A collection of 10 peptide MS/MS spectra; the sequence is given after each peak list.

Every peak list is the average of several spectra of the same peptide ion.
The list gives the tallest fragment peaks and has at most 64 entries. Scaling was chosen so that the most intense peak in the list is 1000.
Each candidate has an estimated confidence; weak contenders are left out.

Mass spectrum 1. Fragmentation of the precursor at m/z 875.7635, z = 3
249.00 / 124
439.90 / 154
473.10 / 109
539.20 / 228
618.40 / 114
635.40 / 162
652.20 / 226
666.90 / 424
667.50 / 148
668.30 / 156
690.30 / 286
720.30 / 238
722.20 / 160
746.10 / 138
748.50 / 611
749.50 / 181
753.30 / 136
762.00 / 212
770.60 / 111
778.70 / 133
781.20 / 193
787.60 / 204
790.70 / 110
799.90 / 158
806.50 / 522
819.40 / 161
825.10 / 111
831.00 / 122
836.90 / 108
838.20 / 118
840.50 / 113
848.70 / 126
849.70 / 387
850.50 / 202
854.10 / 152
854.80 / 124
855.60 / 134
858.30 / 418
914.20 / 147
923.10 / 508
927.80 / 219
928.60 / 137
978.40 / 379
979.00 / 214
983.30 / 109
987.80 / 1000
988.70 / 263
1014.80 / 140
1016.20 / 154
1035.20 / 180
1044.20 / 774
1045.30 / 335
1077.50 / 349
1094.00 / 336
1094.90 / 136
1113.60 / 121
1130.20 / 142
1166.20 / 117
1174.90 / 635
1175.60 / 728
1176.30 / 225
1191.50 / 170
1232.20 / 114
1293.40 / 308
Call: YLYVLEFSDYPGTHEPLEPEVK (confidence 0.90)
Interpreted peaks: 249.00 -> a2, 539.20 -> b4, 618.40 -> y11++, 652.20 -> b5, 666.90 -> y12++, 748.50 -> y13++, 753.30 -> a6, 781.20 -> b6, 849.70 -> y15++, 923.10 -> y16++, 987.80 -> y17++, 1044.20 -> y18++, 1077.50 -> y9, 1094.00 -> y19++, 1174.90 -> y20++, 1293.40 -> b10

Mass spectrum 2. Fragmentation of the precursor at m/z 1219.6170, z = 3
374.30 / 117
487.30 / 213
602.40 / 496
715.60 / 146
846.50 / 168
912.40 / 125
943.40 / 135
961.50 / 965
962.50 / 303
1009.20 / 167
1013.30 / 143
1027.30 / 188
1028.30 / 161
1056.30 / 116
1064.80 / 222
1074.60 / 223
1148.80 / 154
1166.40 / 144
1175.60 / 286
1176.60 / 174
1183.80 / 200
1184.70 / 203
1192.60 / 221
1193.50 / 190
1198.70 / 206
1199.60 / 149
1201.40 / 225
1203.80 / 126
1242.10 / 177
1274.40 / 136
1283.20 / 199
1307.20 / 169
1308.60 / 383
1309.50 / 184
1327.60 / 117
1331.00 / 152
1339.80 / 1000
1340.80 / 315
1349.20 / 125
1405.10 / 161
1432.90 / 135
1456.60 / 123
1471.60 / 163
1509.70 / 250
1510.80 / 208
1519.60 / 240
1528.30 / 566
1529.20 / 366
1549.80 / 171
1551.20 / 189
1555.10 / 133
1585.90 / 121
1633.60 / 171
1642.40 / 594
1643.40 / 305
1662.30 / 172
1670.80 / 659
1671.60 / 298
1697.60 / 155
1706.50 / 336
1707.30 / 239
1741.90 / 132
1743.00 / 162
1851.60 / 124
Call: YFVSSGSVTVNADSSVQLLAEEVVTLDMLDLGAAR (confidence 0.90)
Interpreted peaks: 374.30 -> y4, 487.30 -> y5, 602.40 -> y6, 846.50 -> y8, 943.40 -> y9-H2O, 961.50 -> y9, 962.50 -> y9 isotope, 1074.60 -> y10, 1175.60 -> y11, 1176.60 -> y11 isotope, 1242.10 -> b24++, 1283.20 -> b25-H2O++, 1327.60 -> b13, 1339.80 -> b26-H2O++, 1471.60 -> b28++, 1528.30 -> b29++, 1585.90 -> b30++, 1642.40 -> b31++, 1670.80 -> b32++, 1697.60 -> b33-H2O++, 1706.50 -> b33++, 1741.90 -> b34++

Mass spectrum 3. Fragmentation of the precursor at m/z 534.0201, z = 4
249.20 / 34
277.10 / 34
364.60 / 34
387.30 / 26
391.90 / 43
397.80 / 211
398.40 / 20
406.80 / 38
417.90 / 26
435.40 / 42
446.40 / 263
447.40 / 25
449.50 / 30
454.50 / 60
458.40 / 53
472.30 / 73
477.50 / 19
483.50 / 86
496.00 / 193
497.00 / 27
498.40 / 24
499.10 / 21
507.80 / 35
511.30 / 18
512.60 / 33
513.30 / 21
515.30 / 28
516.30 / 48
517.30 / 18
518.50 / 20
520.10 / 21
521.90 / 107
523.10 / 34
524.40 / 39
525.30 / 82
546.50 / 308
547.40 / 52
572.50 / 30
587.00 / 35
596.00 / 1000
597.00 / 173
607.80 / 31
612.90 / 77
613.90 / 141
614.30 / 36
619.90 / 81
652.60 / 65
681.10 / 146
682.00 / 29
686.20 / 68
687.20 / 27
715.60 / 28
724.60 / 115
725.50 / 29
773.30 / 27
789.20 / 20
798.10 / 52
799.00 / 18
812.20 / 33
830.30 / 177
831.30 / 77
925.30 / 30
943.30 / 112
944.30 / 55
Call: YLDFFSGIVTVGVGHC[Carbamidomethyl]HPK (confidence 0.99)
Interpreted peaks: 277.10 -> b2, 397.80 -> y11+++, 446.40 -> y8++, 483.50 -> y14+++, 496.00 -> y9++, 521.90 -> b9++, 546.50 -> y10++, 596.00 -> y11++, 619.90 -> y17+++, 681.10 -> y13++, 686.20 -> b5, 687.20 -> b5 isotope, 724.60 -> y14++, 773.30 -> b6, 830.30 -> b7, 831.30 -> b7 isotope, 943.30 -> b8, 944.30 -> b8 isotope

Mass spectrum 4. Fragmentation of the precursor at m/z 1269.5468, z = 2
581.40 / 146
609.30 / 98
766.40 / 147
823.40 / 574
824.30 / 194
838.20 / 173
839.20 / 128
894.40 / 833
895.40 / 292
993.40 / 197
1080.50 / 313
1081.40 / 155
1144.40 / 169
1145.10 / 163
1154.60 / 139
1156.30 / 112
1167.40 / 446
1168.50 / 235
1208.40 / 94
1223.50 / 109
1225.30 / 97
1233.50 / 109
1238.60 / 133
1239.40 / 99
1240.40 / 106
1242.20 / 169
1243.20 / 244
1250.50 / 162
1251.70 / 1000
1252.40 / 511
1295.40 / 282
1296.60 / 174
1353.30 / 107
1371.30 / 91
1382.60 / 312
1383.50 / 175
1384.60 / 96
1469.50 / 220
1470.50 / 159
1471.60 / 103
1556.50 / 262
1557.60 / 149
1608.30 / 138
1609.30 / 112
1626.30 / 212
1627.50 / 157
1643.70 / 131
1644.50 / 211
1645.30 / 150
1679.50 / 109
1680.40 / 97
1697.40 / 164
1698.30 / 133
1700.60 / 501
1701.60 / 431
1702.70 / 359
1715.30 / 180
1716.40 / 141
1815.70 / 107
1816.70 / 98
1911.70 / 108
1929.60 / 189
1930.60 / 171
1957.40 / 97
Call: YSQDDNDGSSSSGASSVAGGQSTVFK (confidence 0.99)
Interpreted peaks: 581.40 -> y5, 609.30 -> b5, 766.40 -> y7, 823.40 -> y8, 824.30 -> y8 isotope, 838.20 -> b7, 894.40 -> y9, 895.40 -> y9 isotope, 993.40 -> y10, 1080.50 -> y11, 1081.40 -> y11 isotope, 1144.40 -> y24++, 1156.30 -> b11, 1167.40 -> y12, 1168.50 -> y12 isotope, 1225.30 -> b12-H2O, 1238.60 -> y13, 1239.40 -> y13 isotope, 1243.20 -> b12, 1295.40 -> y14, 1296.60 -> y14 isotope, 1353.30 -> b14-H2O, 1371.30 -> b14, 1382.60 -> y15, 1383.50 -> y15 isotope, 1469.50 -> y16, 1470.50 -> y16 isotope, 1556.50 -> y17, 1557.60 -> y17 isotope, 1643.70 -> y18, 1644.50 -> b17, 1645.30 -> b17 isotope, 1697.40 -> b18-H2O, 1698.30 -> b18-H2O isotope, 1700.60 -> y19, 1701.60 -> y19 isotope, 1815.70 -> y20, 1816.70 -> y20 isotope, 1911.70 -> y21-H2O, 1929.60 -> y21, 1930.60 -> y21 isotope

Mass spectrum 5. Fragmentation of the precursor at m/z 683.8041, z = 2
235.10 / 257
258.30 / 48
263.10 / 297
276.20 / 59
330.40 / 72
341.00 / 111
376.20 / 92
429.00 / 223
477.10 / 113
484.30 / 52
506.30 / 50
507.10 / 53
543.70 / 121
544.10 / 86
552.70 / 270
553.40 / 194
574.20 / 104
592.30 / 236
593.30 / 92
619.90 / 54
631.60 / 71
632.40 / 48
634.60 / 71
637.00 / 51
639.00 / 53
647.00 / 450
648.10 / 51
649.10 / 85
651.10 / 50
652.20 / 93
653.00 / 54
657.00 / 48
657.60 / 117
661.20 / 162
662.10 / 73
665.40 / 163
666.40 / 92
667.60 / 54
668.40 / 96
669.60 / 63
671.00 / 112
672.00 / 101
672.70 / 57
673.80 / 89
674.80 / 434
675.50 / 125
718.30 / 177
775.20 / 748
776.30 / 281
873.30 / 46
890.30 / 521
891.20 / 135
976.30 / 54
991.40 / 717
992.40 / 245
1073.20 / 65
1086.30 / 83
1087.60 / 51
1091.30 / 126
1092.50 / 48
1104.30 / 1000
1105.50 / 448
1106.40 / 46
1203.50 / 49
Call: YVLTDGPDDDEK (confidence 0.99)
Interpreted peaks: 235.10 -> a2, 263.10 -> b2, 276.20 -> y2, 376.20 -> b3, 477.10 -> b4, 506.30 -> y4, 552.70 -> y10++, 574.20 -> b5-H2O, 592.30 -> b5, 593.30 -> b5 isotope, 649.10 -> b6, 674.80 -> precursor-H2O++, 718.30 -> y6, 775.20 -> y7, 776.30 -> y7 isotope, 873.30 -> y8-NH3, 890.30 -> y8, 891.20 -> y8 isotope, 976.30 -> b9, 991.40 -> y9, 992.40 -> y9 isotope, 1091.30 -> b10, 1092.50 -> b10 isotope, 1104.30 -> y10, 1105.50 -> y10 isotope, 1203.50 -> y11

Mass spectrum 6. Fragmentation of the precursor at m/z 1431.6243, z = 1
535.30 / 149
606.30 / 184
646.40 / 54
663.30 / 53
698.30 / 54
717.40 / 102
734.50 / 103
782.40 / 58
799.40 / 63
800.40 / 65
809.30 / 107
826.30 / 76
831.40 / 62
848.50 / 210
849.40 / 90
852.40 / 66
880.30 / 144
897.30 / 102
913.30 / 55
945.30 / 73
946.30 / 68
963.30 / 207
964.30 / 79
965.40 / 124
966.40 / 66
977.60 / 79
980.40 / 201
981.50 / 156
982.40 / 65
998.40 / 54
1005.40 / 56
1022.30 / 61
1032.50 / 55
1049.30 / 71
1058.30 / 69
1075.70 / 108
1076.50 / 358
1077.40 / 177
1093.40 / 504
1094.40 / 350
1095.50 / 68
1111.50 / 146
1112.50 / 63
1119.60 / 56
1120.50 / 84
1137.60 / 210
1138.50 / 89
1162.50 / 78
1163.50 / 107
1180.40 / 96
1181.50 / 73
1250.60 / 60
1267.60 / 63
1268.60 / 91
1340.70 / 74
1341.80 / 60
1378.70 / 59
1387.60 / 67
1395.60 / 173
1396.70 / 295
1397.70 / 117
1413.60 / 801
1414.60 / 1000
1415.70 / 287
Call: YMC[Carbamidomethyl]ENQATISSK (confidence 0.99)
Interpreted peaks: 535.30 -> y5, 606.30 -> y6, 717.40 -> y7-NH3, 734.50 -> y7, 848.50 -> y8, 849.40 -> y8 isotope, 897.30 -> b7, 980.40 -> b8-H2O, 981.50 -> b8-H2O isotope, 1093.40 -> b9-H2O, 1094.40 -> b9-H2O isotope, 1111.50 -> b9, 1112.50 -> b9 isotope, 1120.50 -> y10-NH3, 1137.60 -> y10, 1138.50 -> y10 isotope, 1268.60 -> y11, 1413.60 -> precursor-H2O, 1414.60 -> precursor-NH3

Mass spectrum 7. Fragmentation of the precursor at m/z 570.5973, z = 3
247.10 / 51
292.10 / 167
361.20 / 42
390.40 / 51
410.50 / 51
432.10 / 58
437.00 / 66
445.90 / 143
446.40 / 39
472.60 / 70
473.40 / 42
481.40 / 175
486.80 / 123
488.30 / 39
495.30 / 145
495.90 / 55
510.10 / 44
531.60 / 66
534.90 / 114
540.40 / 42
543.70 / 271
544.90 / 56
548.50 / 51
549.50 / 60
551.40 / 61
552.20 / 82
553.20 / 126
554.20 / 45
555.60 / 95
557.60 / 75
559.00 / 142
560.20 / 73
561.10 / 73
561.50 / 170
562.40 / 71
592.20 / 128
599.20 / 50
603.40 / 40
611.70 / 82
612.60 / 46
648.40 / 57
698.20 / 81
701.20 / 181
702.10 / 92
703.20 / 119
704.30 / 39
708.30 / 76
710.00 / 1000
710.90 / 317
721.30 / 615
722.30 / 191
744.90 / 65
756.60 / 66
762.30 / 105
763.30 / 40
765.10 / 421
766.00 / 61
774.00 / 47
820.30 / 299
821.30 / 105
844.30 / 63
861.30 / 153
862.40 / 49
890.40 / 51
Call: YKPVC[Carbamidomethyl]NQVEC[Carbamidomethyl]HLY (confidence 0.99)
Interpreted peaks: 292.10 -> b2, 432.10 -> y3, 445.90 -> b7++, 488.30 -> b4, 495.30 -> b8++, 592.20 -> y4, 611.70 -> y9++, 648.40 -> b5, 703.20 -> y5-H2O, 704.30 -> y5-H2O isotope, 708.30 -> b11++, 710.00 -> y11++, 721.30 -> y5, 722.30 -> y5 isotope, 762.30 -> b6, 763.30 -> b6 isotope, 765.10 -> b12++, 774.00 -> y12++, 820.30 -> y6, 821.30 -> y6 isotope, 890.40 -> b7

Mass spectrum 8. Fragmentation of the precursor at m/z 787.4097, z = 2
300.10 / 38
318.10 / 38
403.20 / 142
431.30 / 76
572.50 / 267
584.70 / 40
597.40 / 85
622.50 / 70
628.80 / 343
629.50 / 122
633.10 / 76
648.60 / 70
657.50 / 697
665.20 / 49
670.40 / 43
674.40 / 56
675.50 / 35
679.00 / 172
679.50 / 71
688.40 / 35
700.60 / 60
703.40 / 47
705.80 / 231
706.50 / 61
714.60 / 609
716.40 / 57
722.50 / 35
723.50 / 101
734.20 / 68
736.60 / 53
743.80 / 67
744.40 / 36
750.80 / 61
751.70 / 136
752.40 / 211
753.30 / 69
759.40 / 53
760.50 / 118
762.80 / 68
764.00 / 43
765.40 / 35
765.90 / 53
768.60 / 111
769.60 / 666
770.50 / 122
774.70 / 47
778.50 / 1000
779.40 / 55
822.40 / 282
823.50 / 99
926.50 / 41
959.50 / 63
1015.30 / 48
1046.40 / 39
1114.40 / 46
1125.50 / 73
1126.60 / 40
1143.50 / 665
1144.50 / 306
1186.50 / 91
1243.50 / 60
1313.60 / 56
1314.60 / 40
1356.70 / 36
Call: YPGLPSHPQHELAK (confidence 0.99)
Interpreted peaks: 300.10 -> b3-H2O, 318.10 -> b3, 431.30 -> b4, 572.50 -> y10++, 597.40 -> y5, 628.80 -> y11++, 657.50 -> y12++, 679.00 -> b12++, 714.60 -> b13++, 752.40 -> b7, 753.30 -> b7 isotope, 778.50 -> precursor-H2O++, 822.40 -> y7, 823.50 -> y7 isotope, 1143.50 -> y10, 1144.50 -> y10 isotope, 1243.50 -> b11, 1356.70 -> b12

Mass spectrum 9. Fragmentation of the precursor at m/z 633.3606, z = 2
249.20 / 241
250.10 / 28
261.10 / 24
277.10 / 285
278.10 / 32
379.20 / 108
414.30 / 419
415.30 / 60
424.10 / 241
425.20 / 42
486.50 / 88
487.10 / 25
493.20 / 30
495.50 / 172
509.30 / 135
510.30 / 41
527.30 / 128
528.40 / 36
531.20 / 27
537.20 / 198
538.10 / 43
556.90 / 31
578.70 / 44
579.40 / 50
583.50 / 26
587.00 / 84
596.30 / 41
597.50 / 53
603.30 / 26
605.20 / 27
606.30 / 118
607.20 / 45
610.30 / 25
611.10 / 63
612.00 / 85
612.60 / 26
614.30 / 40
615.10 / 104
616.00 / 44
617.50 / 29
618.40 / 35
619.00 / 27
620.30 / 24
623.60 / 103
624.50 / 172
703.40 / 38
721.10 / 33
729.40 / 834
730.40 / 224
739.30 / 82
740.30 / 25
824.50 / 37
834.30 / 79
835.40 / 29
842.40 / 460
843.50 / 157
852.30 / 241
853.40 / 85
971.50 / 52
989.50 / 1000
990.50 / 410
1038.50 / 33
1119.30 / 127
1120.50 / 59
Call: YLFLSDLPGIK (confidence 0.99)
Interpreted peaks: 249.20 -> a2, 277.10 -> b2, 414.30 -> y4, 415.30 -> y4 isotope, 424.10 -> b3, 425.20 -> b3 isotope, 495.50 -> y9++, 509.30 -> a4, 527.30 -> y5, 528.40 -> y5 isotope, 537.20 -> b4, 538.10 -> b4 isotope, 596.30 -> a5, 606.30 -> b5-H2O, 607.20 -> b5-H2O isotope, 624.50 -> precursor-H2O++, 729.40 -> y7, 730.40 -> y7 isotope, 739.30 -> b6, 740.30 -> b6 isotope, 834.30 -> b7-H2O, 835.40 -> b7-H2O isotope, 842.40 -> y8, 843.50 -> y8 isotope, 852.30 -> b7, 853.40 -> b7 isotope, 971.50 -> y9-H2O, 989.50 -> y9, 990.50 -> y9 isotope

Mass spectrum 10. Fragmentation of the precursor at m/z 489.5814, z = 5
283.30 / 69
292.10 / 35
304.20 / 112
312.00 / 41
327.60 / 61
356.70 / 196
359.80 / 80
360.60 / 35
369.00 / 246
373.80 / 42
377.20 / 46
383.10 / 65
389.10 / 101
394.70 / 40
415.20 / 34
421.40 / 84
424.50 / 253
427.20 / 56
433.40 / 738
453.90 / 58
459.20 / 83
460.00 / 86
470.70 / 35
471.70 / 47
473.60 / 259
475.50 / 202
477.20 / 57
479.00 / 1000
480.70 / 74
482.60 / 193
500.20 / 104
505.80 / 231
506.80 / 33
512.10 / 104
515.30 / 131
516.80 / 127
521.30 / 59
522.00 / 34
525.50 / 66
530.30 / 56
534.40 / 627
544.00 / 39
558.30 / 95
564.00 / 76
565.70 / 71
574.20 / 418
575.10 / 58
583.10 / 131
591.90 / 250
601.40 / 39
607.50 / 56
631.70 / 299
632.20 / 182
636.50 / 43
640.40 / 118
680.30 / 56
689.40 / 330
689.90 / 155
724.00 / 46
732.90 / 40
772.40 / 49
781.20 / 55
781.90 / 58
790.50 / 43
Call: YQDHDEEDDDDSDEESHAHR (confidence 0.99)
Interpreted peaks: 292.10 -> b2, 304.20 -> y5++, 383.10 -> y3, 389.10 -> b3-H2O or y10-H2O+++, 433.40 -> y11+++ or y7++, 459.20 -> b7++, 516.80 -> b8++, 534.40 -> y9++, 574.20 -> b9++, 591.90 -> y10++, 631.70 -> b10++, 689.40 -> b11++

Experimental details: Source organism: Rattus norvegicus. Fragmentation used: CID. Fragment m/z values are accurate only to about 0.5.